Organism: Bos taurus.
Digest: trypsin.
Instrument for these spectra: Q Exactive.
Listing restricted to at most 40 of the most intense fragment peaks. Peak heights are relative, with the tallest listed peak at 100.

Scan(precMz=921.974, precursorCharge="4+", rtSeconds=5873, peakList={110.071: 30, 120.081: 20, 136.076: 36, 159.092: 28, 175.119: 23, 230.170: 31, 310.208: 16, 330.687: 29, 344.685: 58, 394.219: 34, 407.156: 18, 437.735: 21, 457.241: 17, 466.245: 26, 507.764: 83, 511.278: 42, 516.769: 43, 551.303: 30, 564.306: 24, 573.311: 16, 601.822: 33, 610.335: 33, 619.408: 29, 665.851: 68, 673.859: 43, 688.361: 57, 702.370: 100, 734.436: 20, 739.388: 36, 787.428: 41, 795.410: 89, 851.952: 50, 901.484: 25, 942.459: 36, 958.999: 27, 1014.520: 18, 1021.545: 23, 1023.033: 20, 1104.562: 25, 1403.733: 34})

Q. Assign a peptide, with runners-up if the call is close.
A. (+229.16)-FSSHVSGTLGQFYQDVLWGPLDTADDSK(+229.16)R [99%]

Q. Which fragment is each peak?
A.
imm H 110.071
imm F 120.081
imm Y 136.076
imm W 159.092
y(1) 175.119
tag ion 230.170
y(3)++ 310.208
b(4)++ 344.685
b(5)++ 394.219
internal-YQD 407.156
b(6)++ 437.735
b(7)-H2O++ 457.241
b(7)++ 466.245
b(8)-H2O++ 507.764
y(7)++ 511.278
b(8)++ 516.769
b(3) 551.303
b(9)-H2O++ 564.306
b(9)++ 573.311
b(10)++ 601.822
y(3) 619.408
b(11)++ 665.851
y(10)++ 673.859
b(4) 688.361
y(11)++ 702.370
y(4) 734.436
b(12)++ 739.388
b(5) 787.428
y(12)++ 795.410
y(13)++ 851.952
y(14)++ 901.484
b(15)++ 942.459
y(15)++ 958.999
b(8)-H2O 1014.520
y(7) 1021.545
y(16)++ 1023.033
y(17)++ 1104.562
y(11) 1403.733

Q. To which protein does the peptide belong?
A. Inter-alpha-trypsin inhibitor heavy chain H4 (ITIH4, Q3T052), residues 853 to 881.

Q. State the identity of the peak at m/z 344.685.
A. The ion b(4)++ accounts for m/z 344.685: the first 4 residues (FSSH), charge 2+.